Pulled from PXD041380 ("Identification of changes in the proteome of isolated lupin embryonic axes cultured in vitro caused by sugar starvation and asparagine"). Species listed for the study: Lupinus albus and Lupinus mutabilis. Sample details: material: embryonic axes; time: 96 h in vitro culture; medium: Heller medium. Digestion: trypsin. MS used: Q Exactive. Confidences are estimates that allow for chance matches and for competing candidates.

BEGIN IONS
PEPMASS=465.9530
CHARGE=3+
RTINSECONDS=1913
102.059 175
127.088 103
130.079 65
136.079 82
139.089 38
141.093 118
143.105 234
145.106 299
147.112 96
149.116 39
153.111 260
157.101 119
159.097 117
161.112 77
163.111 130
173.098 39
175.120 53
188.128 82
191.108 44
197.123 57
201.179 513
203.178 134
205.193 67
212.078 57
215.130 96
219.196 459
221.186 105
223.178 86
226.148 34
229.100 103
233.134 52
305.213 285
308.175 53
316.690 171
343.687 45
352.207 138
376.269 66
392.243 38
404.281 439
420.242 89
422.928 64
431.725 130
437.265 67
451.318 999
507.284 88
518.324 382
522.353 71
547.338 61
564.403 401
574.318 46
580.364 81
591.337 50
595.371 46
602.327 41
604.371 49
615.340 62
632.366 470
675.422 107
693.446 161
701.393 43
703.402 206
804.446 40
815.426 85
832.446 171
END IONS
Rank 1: [iTRAQ8plex]-VNNAELK[iTRAQ8plex], probability 99%
PTMs: an iTRAQ 8-plex tag on the N-terminus and an iTRAQ 8-plex tag on K7
Formula: C47[13C]14H106N16[15N]2O18
Share of listed intensity explained: 40%
Measured neutral mass: 1394.837 Da
Peak annotations: 305.213 is whole tag, 404.281 is b1, 451.318 is y1, 518.324 is b2, 564.403 is y2, 604.371 is a3, 615.340 is b3-17, 632.366 is b3, 693.446 is y3, 703.402 is b4, 815.426 is b5-17, 832.446 is b5